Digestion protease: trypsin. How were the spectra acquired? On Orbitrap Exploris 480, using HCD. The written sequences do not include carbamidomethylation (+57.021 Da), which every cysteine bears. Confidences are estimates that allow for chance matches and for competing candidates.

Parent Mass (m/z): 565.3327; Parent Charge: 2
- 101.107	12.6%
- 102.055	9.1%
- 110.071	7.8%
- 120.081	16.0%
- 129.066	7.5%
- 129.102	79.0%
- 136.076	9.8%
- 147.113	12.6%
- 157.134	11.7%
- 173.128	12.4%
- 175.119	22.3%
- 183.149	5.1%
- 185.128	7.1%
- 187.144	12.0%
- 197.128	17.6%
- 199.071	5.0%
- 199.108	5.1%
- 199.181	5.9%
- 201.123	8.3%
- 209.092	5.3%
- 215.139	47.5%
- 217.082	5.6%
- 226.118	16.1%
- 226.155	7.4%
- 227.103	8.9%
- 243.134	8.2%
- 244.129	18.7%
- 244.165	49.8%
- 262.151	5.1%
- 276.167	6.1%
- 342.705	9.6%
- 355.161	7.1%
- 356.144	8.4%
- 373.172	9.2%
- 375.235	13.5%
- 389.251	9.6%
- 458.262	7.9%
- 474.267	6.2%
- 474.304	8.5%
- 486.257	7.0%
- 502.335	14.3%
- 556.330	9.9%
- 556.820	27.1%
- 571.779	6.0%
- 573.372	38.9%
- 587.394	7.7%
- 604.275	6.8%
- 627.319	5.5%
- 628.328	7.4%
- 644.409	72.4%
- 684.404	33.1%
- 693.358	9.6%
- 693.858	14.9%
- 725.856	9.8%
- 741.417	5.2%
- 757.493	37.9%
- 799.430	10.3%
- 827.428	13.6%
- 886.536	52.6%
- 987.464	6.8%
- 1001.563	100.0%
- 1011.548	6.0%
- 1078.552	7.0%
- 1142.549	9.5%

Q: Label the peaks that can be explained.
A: 101.107: a1, 102.055: E immonium, 157.134: int LA-CO, 175.119: y1, 185.128: int LA, 187.144: int IT-CO, 197.128: int IT-H2O, 215.139: int IT, 226.118: b2-H2O, 227.103: b2-NH3, 243.134: int EL, 244.129: b2, 276.167: y2, 355.161: b3-H2O, 356.144: b3-NH3, 373.172: b3, 389.251: y3, 458.262: a4, 486.257: b4, 502.335: y4, 556.330: prec-H2O(2+), 556.820: prec-NH3(2+), 573.372: y5, 628.328: b6, 644.409: y6, 741.417: b7, 757.493: y7, 886.536: y8, 1001.563: y9

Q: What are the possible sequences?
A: KDELAAIITR (high, 99%)

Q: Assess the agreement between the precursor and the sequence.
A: From the calculated m/z, 565.3324, an error of +0.5 ppm follows.

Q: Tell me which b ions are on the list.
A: b2, b3, b4, b6 and b7.

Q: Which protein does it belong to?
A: Succinate-semialdehyde dehydrogenase (gabD_2, A0AA37FDV1, Streptomyces albidoflavus), residues 63 to 72; number of other genes with the same peptide: 2.

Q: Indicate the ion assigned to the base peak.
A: At m/z 1001.563 the ion is y9, which denotes the last 9 residues (DELAAIITR), charge 1+.